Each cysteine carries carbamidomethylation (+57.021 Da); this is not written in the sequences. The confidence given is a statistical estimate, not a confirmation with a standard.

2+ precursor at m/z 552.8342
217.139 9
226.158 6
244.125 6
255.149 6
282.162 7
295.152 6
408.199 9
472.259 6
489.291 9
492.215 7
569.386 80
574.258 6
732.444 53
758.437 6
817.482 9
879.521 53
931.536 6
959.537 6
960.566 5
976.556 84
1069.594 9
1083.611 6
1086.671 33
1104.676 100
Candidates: {"KPFYPALLR": "confident, 98%"}
Theoretical neutral mass: 1103.6492 Da | Explained intensity: 76% | Backbone bonds with an ion: 5 of 8 | Observed mass: 1103.654 Da
Annotation:
m/z 569.386: y5
m/z 732.444: y6
m/z 879.521: y7
m/z 976.556: y8
m/z 226.158: b2
m/z 817.482: b7
m/z 959.537: y8-NH3
m/z 1104.676: prec
m/z 408.199: internal PFY

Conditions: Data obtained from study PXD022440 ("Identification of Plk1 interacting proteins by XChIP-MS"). Sample source (organism): Xenopus laevis. The study asks which chromatin-bound and nuclear proteins interact with Polo-like kinase 1 during unperturbed DNA replication in Xenopus egg extracts. Sperm nuclei replicated in extract for 15 or 60 minutes were cross-linked, their chromatin was sheared, and it was immunoprecipitated with anti-Plk1 or pre-immune control serum before shotgun proteomics. Sample conditions: material: chromatin immunoprecipitate from sperm nuclei replicated in egg extract; extract: formaldehyde cross-linked chromatin immunoprecipitation, in-gel tryptic digest. The protein sample was treated with trypsin for digestion. Measurements were performed with TripleTOF 4600 as the instrument.